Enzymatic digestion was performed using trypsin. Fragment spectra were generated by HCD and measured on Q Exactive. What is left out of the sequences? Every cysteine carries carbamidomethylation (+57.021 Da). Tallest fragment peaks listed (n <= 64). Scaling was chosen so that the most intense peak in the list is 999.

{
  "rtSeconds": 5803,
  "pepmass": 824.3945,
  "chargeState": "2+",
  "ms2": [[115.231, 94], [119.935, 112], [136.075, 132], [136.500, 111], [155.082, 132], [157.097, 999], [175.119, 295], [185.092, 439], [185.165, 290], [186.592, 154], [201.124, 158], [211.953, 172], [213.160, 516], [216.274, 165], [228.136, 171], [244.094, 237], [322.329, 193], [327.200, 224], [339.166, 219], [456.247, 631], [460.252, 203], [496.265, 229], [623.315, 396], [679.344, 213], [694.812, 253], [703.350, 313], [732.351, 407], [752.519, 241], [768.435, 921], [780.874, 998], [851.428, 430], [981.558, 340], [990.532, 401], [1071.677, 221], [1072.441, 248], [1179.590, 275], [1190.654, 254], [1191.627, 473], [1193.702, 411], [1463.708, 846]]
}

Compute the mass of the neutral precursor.
Neutral mass: 1646.774 Da; formula: (m/z − 1.00728) × 2.

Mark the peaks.
175.119,y1 +R
460.252,y4 +GLD
623.315,y5 +Y
851.428,y7 +LD
1463.708,y13
732.351,y13^2
780.874,y14^2 +P
185.092,b2 +SP
339.166,b4 +PG
157.097,a2
327.200,int. NVL
136.075,Imm-Y

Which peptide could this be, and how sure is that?
SPPGMNNVLDYGLDR
Estimated confidence: 0.99